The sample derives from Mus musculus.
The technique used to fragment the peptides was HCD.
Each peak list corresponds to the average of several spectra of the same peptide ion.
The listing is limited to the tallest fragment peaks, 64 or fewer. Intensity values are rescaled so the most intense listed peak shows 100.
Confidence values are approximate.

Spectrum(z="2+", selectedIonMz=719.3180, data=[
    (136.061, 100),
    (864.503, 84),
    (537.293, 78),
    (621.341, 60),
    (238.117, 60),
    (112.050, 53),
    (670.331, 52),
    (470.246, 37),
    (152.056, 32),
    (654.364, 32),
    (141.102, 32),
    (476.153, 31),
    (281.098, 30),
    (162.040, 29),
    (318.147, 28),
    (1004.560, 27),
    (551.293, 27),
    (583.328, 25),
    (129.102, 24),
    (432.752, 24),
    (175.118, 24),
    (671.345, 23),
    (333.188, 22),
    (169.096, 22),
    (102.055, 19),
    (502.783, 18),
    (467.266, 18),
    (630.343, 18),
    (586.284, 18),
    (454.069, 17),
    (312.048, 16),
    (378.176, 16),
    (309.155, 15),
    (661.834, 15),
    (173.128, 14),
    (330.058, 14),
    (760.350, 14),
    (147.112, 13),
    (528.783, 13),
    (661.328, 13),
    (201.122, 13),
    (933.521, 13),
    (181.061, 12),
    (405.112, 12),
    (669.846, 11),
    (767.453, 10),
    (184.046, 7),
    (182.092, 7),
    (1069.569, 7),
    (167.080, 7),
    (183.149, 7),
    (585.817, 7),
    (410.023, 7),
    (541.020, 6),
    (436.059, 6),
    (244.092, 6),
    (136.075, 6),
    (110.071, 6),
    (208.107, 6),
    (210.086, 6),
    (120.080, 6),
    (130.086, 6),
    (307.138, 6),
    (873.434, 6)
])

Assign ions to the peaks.
- 175.118: y1 +R
- 333.188: y3 +AS
- 470.246: y4 +H
- 583.328: y5 +I
- 654.364: y6 +A
- 767.453: y7 +L
- 864.503: y8 +P
- 432.752: y8^2
- 169.096: b2 +AP
- 933.521: y9-H3PO4
- 467.266: y9-H3PO4^2
- 1004.560: y10-H3PO4
- 502.783: y10-H3PO4^2
- 586.284: y11-H3PO4^2
- 238.117: b3-H3PO4
- 309.155: b4-H3PO4
- 476.153: b5-H3PO4
- 141.102: a2
- 670.331: parent-H3PO4^2
- 110.071: imm H

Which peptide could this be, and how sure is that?
APS(+79.97)AS(+79.97)PLAIHASR
Est. probability: 0.99
Not ruled out: -

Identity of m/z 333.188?
The m/z 333.188 peak is y3, meaning the last 3 residues (ASR), charge 1+.

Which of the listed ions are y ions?
y1, y3, y4, y5, y6, y7 and y8.

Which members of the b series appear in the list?
b2.